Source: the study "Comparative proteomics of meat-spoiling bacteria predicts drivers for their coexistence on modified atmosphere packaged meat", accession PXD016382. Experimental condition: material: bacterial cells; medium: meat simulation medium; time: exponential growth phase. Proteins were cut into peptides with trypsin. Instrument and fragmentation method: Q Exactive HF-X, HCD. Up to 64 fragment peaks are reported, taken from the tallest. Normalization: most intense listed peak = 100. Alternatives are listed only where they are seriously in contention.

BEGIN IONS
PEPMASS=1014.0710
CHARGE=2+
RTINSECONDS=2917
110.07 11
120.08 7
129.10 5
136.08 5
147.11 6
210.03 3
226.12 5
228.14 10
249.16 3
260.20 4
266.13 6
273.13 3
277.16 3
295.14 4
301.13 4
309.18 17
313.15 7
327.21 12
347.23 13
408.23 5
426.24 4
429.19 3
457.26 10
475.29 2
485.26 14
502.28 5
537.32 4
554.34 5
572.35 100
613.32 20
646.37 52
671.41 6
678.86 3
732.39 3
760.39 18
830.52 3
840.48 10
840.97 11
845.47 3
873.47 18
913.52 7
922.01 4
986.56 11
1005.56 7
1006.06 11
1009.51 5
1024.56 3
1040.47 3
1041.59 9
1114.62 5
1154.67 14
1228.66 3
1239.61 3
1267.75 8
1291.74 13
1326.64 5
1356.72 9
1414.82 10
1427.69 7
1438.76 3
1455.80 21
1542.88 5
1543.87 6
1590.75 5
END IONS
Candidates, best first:
#1 LAYHQFIIQNQVPQSLK (99%)
Mods: none
Formula: C94H147N25O25
Theoretical neutral mass: 2026.1000 Da
Error: +13.5 ppm
Backbone bonds with an ion: 15 of 16
Measured neutral mass: 2026.127 Da
Assignments: 110.07 immonium H | 120.08 immonium F | 129.10 y1-H2O | 136.08 immonium Y | 147.11 y1 | 226.12 internal PQ | 228.14 internal QV | 260.20 y2 | 266.13 internal HQ | 295.14 internal PQS-H2O | 301.13 internal YH | 313.15 internal PQS | 347.23 y3 | 426.24 internal PQSL | 429.19 internal YHQ | 457.26 y8²⁺ | 475.29 y4 | 485.26 b4 | 554.34 y5-H2O | 572.35 y5 | 613.32 b5 | 671.41 y6 | 678.86 b11²⁺ | 732.39 a6 | 760.39 b6 | 840.48 y14²⁺ | 840.97 y14²⁺ 13C | 845.47 a7 | 873.47 b7 | 913.52 y8 | 922.01 y15²⁺ | 986.56 b8 | 1005.56 precursor-NH3²⁺ | 1006.06 precursor-NH3²⁺ 13C | 1024.56 y9-NH3 | 1041.59 y9 | 1114.62 b9 | 1154.67 y10 | 1228.66 b10 | 1267.75 y11 | 1356.72 b11 | 1414.82 y12 | 1438.76 b12-NH3 | 1455.80 b12 | 1542.88 y13 | 1543.87 y13 13C